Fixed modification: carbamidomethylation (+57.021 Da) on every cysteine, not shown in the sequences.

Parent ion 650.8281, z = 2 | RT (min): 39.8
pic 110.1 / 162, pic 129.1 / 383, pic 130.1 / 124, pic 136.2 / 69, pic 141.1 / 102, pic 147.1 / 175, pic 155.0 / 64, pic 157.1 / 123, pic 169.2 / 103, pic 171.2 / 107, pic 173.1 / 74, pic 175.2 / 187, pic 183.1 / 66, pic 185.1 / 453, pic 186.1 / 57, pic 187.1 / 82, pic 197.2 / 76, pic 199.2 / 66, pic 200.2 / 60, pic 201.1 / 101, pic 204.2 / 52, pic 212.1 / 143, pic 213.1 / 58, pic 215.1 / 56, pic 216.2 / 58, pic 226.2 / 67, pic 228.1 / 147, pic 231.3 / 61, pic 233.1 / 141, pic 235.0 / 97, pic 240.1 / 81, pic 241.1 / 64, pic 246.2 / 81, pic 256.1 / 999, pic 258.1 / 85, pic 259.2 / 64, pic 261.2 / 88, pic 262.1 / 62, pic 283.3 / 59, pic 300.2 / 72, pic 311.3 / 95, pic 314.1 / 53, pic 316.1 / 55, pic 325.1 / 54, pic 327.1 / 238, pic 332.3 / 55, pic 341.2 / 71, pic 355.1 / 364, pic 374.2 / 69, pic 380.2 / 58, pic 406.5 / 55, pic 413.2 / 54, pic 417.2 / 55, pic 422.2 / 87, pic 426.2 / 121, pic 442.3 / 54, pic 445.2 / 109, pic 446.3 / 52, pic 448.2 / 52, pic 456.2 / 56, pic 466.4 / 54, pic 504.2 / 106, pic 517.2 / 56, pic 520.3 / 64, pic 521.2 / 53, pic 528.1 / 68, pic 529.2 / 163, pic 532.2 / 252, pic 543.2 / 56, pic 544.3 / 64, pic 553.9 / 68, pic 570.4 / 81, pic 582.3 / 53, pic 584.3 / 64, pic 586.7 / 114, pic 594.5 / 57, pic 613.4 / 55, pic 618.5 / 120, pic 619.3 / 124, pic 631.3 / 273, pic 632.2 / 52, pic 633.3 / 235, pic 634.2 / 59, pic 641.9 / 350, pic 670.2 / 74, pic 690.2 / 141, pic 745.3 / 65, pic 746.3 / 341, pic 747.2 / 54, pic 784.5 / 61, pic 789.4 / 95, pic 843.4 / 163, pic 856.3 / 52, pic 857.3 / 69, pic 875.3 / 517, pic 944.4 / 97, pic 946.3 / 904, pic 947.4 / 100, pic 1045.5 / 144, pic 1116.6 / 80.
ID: [Delta:H(2)C(2)]-TGAVAEDVSAQAR
Probability correct: 0.90
Alternatives: none
Modifications: an acetaldehyde adduct on the N-terminus
Error: -0.2 ppm
Intensity explained: 50%
Cleavages seen: 11 of 12
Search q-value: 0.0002
Ions assigned:
175.2  y1
246.2  y2
374.2  y3
445.2  y4
532.2  y5
631.3  y6
316.1  y6++
746.3  y7
875.3  y8
946.3  y9
1045.5  y10
1116.6  y11
185.1  b2
256.1  b3
355.1  b4
426.2  b5
670.2  b7
856.3  b9
613.4  y6-H2O
857.3  y8-H2O
327.1  a4
157.1  a2 or y1-H2O
228.1  a3 or y2-H2O
641.9  p-H2O++
632.2  y6 iso1
747.2  y7 iso1
947.4  y9 iso1

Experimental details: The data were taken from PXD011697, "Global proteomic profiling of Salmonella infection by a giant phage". In terms of species, the sample is from Salmonella phage SPN3US. Recorded for this sample: material: cells; medium: M9CA medium with glucose. Cleavage enzyme: trypsin. Source instrument: Orbitrap Fusion Lumos. Low-resolution MS/MS; allow 0.5 m/z on fragment masses.